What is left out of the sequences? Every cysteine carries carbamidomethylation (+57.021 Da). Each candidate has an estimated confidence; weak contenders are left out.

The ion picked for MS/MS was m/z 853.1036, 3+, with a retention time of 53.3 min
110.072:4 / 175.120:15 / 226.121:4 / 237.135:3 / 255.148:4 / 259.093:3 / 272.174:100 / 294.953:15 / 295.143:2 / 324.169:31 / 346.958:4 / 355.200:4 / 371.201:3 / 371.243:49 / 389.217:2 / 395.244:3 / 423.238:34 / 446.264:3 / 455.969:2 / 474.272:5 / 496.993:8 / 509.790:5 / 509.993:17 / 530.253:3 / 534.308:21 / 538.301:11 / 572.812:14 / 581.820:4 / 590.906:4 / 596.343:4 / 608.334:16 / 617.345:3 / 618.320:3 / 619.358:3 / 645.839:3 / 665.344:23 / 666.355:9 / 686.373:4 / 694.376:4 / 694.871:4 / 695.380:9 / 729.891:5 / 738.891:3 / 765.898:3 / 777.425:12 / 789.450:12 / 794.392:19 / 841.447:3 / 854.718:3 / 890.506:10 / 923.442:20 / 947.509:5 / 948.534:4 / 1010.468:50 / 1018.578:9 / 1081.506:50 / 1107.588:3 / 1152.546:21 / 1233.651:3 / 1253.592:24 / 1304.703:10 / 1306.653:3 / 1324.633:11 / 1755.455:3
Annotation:
  110.072 immonium H
  175.120 y1
  237.135 internal VH
  255.148 y2-17
  259.093 internal EE
  272.174 y2
  324.169 b3
  355.200 internal PVSA
  371.243 y3
  389.217 b8^2
  395.244 a4
  423.238 b4
  474.272 b10^2
  509.790 b11^2
  534.308 y4
  538.301 b12^2
  572.812 b13-18^2
  581.820 b13^2
  608.334 b14-18^2
  617.345 b14^2
  619.358 b6
  665.344 y5
  694.376 b16-18^2
  694.871 b16-18^2 M+1
  729.891 b17-18^2
  738.891 b17^2
  777.425 b8
  794.392 y6
  890.506 b9
  923.442 y7
  1010.468 y8
  1018.578 b11
  1081.506 y9
  1152.546 y10
  1233.651 b14
  1253.592 y11
  1304.703 b15
  1324.633 y12
Rank 1: SVHVPVSALGAGSAATAASEEMYVPR (99%)
PTMs: none
Error: +9.7 ppm
Explained intensity: 82%
Species: Homo sapiens
Precursor neutral mass: 2556.289 Da
Residues whose order the peaks leave open: S1-H3, P5-V6, S7-A8

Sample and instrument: The sample was sourced from Homo sapiens. For these spectra the fragmentation method was HCD.